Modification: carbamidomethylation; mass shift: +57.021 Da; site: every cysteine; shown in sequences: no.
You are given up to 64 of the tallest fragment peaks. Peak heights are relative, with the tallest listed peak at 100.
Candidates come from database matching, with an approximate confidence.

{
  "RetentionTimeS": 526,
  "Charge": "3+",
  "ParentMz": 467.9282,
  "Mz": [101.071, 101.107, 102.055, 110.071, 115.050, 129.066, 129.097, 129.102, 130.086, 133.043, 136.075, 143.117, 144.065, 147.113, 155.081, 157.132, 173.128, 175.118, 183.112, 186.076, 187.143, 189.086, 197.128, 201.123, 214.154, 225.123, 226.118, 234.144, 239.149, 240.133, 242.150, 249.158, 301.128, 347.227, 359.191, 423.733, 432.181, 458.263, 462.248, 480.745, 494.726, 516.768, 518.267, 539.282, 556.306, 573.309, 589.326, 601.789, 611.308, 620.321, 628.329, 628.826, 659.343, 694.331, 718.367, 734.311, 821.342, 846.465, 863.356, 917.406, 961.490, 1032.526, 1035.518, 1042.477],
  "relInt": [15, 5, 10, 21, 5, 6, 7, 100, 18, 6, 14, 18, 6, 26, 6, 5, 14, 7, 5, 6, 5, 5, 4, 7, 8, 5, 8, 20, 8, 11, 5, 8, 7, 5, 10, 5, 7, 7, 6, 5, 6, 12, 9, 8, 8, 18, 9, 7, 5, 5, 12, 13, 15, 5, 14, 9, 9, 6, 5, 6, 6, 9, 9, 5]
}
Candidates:
1) KQLADKENQLSK (confident)
Mods: none; Molecular formula: C59H104N18O21; Precursor error: +0.3 ppm; Intensity explained: 53%; Bonds covered: 9 of 11; Source protein: Lamin-A-like isoform X2 (LOC116306100, A0A6P8IXY5); Precursor neutral mass: 1400.763 Da; Order taken from the database: K1-Q2, N8-Q9
Peak annotations: 147.113 -> y1, 234.144 -> y2, 347.227 -> y3, 589.326 -> y5, 718.367 -> y6, 846.465 -> y7, 423.733 -> y7++, 961.490 -> y8, 1032.526 -> y9, 516.768 -> y9++, 573.309 -> y10++, 556.306 -> b5, 628.329 -> b11++, 129.102 -> y1-H2O, 130.086 -> y1-NH3, 458.263 -> y4-NH3, 628.826 -> y11-NH3++, 239.149 -> b2-H2O, 240.133 -> b2-NH3, 539.282 -> b5-NH3, 101.107 -> a1, 462.248 -> p-NH3+++, 101.071 -> imm Q, 102.055 -> imm E

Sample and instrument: The sample is from Actinia fragacea. The sample: material: nematocysts; extract: SDT buffer protein extract, trypsin digest. Proteins were subjected to digestion with trypsin. Instrument = Q Exactive HF.